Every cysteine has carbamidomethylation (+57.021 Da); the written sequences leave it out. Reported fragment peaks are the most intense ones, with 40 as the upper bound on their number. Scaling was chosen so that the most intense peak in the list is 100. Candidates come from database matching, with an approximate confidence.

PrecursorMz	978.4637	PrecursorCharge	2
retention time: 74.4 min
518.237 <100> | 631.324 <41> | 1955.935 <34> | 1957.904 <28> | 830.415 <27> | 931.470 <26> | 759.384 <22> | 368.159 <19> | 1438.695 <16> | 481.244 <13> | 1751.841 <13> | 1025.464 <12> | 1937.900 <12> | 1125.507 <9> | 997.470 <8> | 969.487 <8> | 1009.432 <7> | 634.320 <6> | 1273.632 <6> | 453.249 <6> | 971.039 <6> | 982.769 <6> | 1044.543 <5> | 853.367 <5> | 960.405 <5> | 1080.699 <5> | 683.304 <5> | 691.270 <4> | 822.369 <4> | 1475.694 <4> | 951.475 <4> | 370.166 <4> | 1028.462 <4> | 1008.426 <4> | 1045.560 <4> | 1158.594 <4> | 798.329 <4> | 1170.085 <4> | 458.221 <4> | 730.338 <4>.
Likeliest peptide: GFYISDDNITAQLPDMR [high]
Monoisotopic mass: 1954.9095 Da
Error: +1.7 ppm
Intensity explained: 67%
Bond coverage: 11 of 16
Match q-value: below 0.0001
Source protein: DUF4421 domain-containing protein (SAMN05444388_108129, A0A1M5RFH8)
Residues: 126-142
Organism: Flavobacterium johnsoniae
Fragment annotation:
y4: 518.24
y5: 631.32
y7: 830.42
y8: 931.47
y6: 759.38
b3: 368.16
b13: 1438.70
b4: 481.24
y15: 1751.84
b9: 1025.46
a9: 997.47
y11: 1273.63
a4: 453.25
y9: 1044.54
b6: 683.30
y13: 1475.69
b9-17: 1008.43
y10: 1158.59
b7: 798.33

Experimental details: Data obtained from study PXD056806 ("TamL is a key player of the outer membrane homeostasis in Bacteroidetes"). This sample is of Flavobacterium johnsoniae origin. Conditions of this sample: medium: CYE medium. Enzyme used for proteolysis: trypsin. What were the spectra measured on? timsTOF Pro.